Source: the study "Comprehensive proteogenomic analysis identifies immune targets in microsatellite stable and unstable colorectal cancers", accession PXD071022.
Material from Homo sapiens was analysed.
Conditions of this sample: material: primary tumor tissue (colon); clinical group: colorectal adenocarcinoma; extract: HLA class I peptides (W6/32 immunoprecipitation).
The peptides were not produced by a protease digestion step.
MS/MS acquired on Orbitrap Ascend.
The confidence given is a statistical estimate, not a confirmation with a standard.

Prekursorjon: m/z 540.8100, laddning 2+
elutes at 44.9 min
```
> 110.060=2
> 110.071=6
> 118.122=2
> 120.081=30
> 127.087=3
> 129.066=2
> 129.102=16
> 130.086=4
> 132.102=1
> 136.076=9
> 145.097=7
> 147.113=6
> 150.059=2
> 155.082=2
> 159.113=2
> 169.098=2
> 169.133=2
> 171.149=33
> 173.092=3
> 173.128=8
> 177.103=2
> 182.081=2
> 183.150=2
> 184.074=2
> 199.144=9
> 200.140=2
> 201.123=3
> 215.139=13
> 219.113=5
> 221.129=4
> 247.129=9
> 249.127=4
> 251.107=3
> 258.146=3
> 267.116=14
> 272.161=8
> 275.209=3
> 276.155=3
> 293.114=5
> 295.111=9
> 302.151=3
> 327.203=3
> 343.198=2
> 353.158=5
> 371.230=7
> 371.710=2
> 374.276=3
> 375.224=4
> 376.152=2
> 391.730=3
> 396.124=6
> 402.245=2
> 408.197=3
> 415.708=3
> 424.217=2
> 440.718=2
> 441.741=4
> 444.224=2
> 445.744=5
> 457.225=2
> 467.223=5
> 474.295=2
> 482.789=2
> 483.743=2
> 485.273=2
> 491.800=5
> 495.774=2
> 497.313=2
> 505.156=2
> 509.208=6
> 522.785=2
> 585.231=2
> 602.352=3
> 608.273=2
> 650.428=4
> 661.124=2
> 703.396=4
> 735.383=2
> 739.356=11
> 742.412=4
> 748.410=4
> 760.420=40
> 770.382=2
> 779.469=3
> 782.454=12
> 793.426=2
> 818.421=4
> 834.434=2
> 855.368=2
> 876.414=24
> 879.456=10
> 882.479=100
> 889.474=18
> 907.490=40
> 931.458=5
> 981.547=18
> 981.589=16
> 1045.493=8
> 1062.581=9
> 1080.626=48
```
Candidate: VVCEYIVKK
Certainty: 0.99
Mass error: +0.5 ppm; Share of listed intensity explained: 31%; Bond coverage: 7 of 8; Neutral mass: 1079.605 Da; Order taken from the database: Y5-I6
Interpreted peaks:
147.113,y1
275.209,y2
374.276,y3
650.428,y5
779.469,y6
882.479,y7
441.741,y7++
981.547,y8
199.144,b2
302.151,b3
129.102,y1-H2O
130.086,y1-NH3
171.149,a2
396.124,internal-CEY
509.208,internal-CEYI
136.076,immonium Y
Further peaks fit a co-eluting peptide: ATFGTQVVEK (2+, m/z 540.29): b2 173.092, y2 276.155, y3 375.224, y4 474.295, y5 602.352, y6 703.396, y7 760.420, y8 907.490